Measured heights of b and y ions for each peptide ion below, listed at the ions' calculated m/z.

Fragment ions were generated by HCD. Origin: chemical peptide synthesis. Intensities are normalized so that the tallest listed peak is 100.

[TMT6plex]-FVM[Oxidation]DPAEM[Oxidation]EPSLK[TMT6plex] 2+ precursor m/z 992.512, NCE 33
Ion at 376.276, int. 51 (y(1)); Ion at 377.239, int. 49 (b(1)); Ion at 476.307, int. 49 (b(2)); Ion at 489.360, int. 14 (y(2)); Ion at 576.392, int. 7 (y(3)); Ion at 623.342, int. 9 (b(3))
Ion at 623.831, int. 5 (y(9)++); Ion at 673.445, int. 100 (y(4)); Ion at 738.369, int. 74 (b(4)); Ion at 802.487, int. 14 (y(5)); Ion at 906.459, int. 5 (b(6)); Ion at 949.523, int. 7 (y(6))
Ion at 1035.502, int. 7 (b(7)); Ion at 1078.565, int. 2 (y(7)); Ion at 1246.655, int. 28 (y(9)); Ion at 1311.580, int. 2 (b(9)); Ion at 1361.682, int. 2 (y(10))

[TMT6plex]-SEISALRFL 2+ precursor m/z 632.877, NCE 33
Ion at 132.102, int. 2 (y(1)); Ion at 279.170, int. 23 (y(2)); Ion at 317.202, int. 13 (b(1)); Ion at 435.271, int. 4 (y(3)); Ion at 446.245, int. 32 (b(2)); Ion at 493.795, int. 100 (b(7)++)
Ion at 548.355, int. 4 (y(4)); Ion at 559.329, int. 19 (b(3)); Ion at 567.329, int. 26 (b(8)++); Ion at 619.393, int. 6 (y(5)); Ion at 646.361, int. 15 (b(4)); Ion at 706.425, int. 15 (y(6))
Ion at 717.398, int. 38 (b(5)); Ion at 819.509, int. 25 (y(7)); Ion at 830.482, int. 17 (b(6)); Ion at 948.551, int. 11 (y(8))

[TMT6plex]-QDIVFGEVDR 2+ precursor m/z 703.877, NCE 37
Ion at 175.119, int. 100 (y(1)); Ion at 290.146, int. 6 (y(2)); Ion at 358.229, int. 23 (b(1)); Ion at 389.214, int. 21 (y(3)); Ion at 473.256, int. 93 (b(2)); Ion at 518.257, int. 2 (y(4))
Ion at 575.278, int. 12 (y(5)); Ion at 586.340, int. 52 (b(3)); Ion at 685.408, int. 59 (b(4)); Ion at 722.347, int. 20 (y(6)); Ion at 821.415, int. 21 (y(7)); Ion at 832.477, int. 17 (b(5))
Ion at 889.498, int. 20 (b(6)); Ion at 934.499, int. 50 (y(8)); Ion at 1018.541, int. 32 (b(7)); Ion at 1049.526, int. 28 (y(9)); Ion at 1117.609, int. 6 (b(8)); Ion at 1232.636, int. 24 (b(9))

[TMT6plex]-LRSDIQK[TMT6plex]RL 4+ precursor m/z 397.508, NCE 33
Ion at 132.102, int. 5 (y(1)); Ion at 250.181, int. 15 (b(2)++); Ion at 288.203, int. 1 (y(2)); Ion at 293.697, int. 3 (b(3)++); Ion at 323.234, int. 6 (y(3)++); Ion at 343.254, int. 13 (b(1))
Ion at 351.211, int. 100 (b(4)++); Ion at 387.263, int. 67 (y(4)++); Ion at 407.753, int. 12 (b(5)++); Ion at 415.593, int. 6 (y(8)+++); Ion at 433.943, int. 33 (b(7)+++); Ion at 443.805, int. 72 (y(5)++)
Ion at 471.782, int. 8 (b(6)++); Ion at 501.319, int. 18 (y(6)++); Ion at 544.835, int. 21 (y(7)++)

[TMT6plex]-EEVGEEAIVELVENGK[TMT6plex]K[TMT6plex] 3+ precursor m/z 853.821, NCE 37
Ion at 359.213, int. 38 (b(1)); Ion at 367.270, int. 7 (y(2)++); Ion at 376.276, int. 40 (y(1)); Ion at 395.781, int. 19 (y(3)++); Ion at 452.803, int. 39 (y(4)++); Ion at 488.255, int. 65 (b(2))
Ion at 517.324, int. 28 (y(5)++); Ion at 566.858, int. 20 (y(6)++); Ion at 587.324, int. 41 (b(3)); Ion at 623.400, int. 27 (y(7)++); Ion at 644.345, int. 20 (b(4)); Ion at 687.922, int. 20 (y(8)++)
Ion at 733.534, int. 7 (y(2)); Ion at 737.456, int. 20 (y(9)++); Ion at 773.388, int. 41 (b(5)); Ion at 790.555, int. 26 (y(3)); Ion at 793.998, int. 9 (y(10)++); Ion at 829.516, int. 9 (y(11)++)
Ion at 894.038, int. 4 (y(12)++); Ion at 902.430, int. 57 (b(6)); Ion at 904.598, int. 39 (y(4)); Ion at 958.559, int. 4 (y(13)++); Ion at 973.468, int. 100 (b(7)); Ion at 987.070, int. 15 (y(14)++)
Ion at 1033.641, int. 47 (y(5)); Ion at 1036.604, int. 5 (y(15)++); Ion at 1086.552, int. 53 (b(8)); Ion at 1092.594, int. 10 (b(16)++); Ion at 1101.125, int. 8 (y(16)++); Ion at 1132.709, int. 28 (y(6))
Ion at 1185.620, int. 22 (b(9)); Ion at 1245.793, int. 13 (y(7)); Ion at 1314.663, int. 15 (b(10)); Ion at 1374.836, int. 14 (y(8)); Ion at 1427.747, int. 7 (b(11)); Ion at 1473.904, int. 8 (y(9))

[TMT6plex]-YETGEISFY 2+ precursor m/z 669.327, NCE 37
Ion at 182.081, int. 12 (y(1)); Ion at 329.150, int. 8 (y(2)); Ion at 393.234, int. 6 (b(1)); Ion at 522.276, int. 12 (b(2)); Ion at 623.324, int. 10 (b(3)); Ion at 680.345, int. 20 (b(4))
Ion at 809.388, int. 100 (b(5)); Ion at 922.472, int. 17 (b(6)); Ion at 1009.504, int. 17 (b(7))

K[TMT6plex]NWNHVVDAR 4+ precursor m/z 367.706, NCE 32
Ion at 175.119, int. 19 (y(1)); Ion at 246.156, int. 100 (y(2)); Ion at 348.693, int. 9 (y(6)++); Ion at 361.183, int. 27 (y(3)); Ion at 405.714, int. 9 (y(7)++); Ion at 460.251, int. 26 (y(4))
Ion at 472.308, int. 15 (b(2)); Ion at 498.754, int. 1 (y(8)++); Ion at 559.320, int. 24 (y(5)); Ion at 696.379, int. 8 (y(6)); Ion at 772.430, int. 2 (b(4)); Ion at 810.422, int. 3 (y(7))